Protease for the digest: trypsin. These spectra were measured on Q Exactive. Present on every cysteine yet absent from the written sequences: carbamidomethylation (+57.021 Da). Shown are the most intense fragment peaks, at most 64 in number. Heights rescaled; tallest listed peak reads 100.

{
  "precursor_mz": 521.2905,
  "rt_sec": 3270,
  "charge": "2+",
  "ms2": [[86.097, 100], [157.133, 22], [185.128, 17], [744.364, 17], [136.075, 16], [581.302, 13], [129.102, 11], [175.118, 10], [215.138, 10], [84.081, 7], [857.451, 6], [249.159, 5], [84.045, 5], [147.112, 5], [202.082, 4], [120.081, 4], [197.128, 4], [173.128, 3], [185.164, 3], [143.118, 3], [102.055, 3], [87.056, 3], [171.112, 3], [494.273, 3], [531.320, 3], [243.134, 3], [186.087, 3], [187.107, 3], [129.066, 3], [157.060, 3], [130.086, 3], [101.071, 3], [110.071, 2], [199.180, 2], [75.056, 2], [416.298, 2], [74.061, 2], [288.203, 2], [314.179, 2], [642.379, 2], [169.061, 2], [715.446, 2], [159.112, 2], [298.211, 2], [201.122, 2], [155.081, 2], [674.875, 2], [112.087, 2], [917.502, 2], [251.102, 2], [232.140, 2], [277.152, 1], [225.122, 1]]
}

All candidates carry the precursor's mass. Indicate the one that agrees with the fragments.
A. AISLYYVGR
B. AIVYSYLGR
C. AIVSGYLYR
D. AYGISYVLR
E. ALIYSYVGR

E, sequence ALIYSYVGR.

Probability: 99%
Fragment ions:
y1 +R: 175.118
y2 +G: 232.140
y4 +YV: 494.273
y5 +S: 581.302
y6 +Y: 744.364
y7 +I: 857.451
b2 +AL: 185.128
b3 +I: 298.211
y3-NH3: 314.179
a2: 157.133
int(IY-CO): 249.159
int(YS): 251.102
int(IY): 277.152
imm(L/I): 86.097
imm(R-NH3): 112.087
imm(Y): 136.075